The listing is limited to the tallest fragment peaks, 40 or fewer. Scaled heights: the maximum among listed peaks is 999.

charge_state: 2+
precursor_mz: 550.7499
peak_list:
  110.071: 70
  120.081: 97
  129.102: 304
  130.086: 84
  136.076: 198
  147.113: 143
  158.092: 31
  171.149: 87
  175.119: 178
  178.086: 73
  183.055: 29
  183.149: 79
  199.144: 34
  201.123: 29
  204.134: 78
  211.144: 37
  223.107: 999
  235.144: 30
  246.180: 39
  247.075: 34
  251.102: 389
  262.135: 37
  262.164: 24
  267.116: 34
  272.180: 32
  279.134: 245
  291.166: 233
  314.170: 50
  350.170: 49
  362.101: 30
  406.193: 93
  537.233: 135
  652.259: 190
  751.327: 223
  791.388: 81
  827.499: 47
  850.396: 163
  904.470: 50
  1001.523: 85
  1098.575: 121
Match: SYVVDMDSGK
Confidence: confident
Other contenders: none
Monoisotopic mass: 1099.4856 Da
Mass error: -0.3 ppm
Bond coverage: 8 of 9
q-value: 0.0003
Peaks accounted for: 223.107: a2+ | 251.102: b2+ | 129.102: y1-H2O+ | 291.166: y3+ | 751.327: y7+ | 136.076: imm. Y | 652.259: y6+ | 850.396: y8+ | 147.113: y1+ | 537.233: y5+ | 406.193: y4+ | 171.149: internal-VV-CO | 130.086: y1-NH3+ | 204.134: y2+ | 314.170: internal-VVD | 350.170: b3+ | 199.144: internal-VV | 247.075: internal-DM | 362.101: internal-DMD

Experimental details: The study's record names Spodoptera frugiperda and Trichoplusia ni. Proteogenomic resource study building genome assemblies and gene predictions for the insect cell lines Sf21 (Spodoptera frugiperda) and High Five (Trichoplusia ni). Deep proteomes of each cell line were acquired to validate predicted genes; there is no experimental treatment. Recorded for this sample: strain: Sf21; material: cells; extract: tryptic peptides, high pH reversed-phase prefractionated; method: MaxQuant Andromeda peak list, HCD FTMS. The proteins had been digested by trypsin. Charge deconvolution was applied to those fragments whose charge was readable.